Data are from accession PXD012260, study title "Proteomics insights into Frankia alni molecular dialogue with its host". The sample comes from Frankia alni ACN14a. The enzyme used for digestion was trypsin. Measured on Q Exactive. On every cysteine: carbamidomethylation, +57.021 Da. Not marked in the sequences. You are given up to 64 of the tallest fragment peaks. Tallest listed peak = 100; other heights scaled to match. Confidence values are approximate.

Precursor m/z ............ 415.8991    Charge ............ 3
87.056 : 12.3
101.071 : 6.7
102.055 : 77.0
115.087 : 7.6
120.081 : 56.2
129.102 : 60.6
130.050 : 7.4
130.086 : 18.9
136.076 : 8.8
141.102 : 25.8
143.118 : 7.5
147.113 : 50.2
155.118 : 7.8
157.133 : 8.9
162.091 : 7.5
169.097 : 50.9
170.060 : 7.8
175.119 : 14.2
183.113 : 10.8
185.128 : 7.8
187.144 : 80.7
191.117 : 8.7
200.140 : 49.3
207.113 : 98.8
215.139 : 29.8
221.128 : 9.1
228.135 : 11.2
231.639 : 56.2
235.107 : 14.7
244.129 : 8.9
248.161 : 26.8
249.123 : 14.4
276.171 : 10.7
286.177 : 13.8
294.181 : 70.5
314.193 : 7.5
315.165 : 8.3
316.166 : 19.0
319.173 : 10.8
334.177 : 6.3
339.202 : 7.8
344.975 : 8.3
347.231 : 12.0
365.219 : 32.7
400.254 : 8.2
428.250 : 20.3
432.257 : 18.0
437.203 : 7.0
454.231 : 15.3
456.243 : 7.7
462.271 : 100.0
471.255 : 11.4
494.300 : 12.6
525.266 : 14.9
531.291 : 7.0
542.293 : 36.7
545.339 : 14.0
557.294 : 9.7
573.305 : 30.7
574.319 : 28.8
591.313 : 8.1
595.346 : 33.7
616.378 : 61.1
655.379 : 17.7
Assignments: 87.056 -> imm. N, 102.055 -> imm. E, 175.119 -> y(1), 200.140 -> a(2), 228.135 -> b(2), 231.639 -> y(4)++, 462.271 -> y(4), 573.305 -> y(5)-H2O, 591.313 -> y(5), 655.379 -> b(7)
Peptide call: LNIGTGVETSVR (prob. 0.90)
PTMs: none; Calculated mass: 1244.6725 Da; Mass error: +2.4 ppm; Intensity explained: 25%; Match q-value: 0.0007; Species: Frankia alni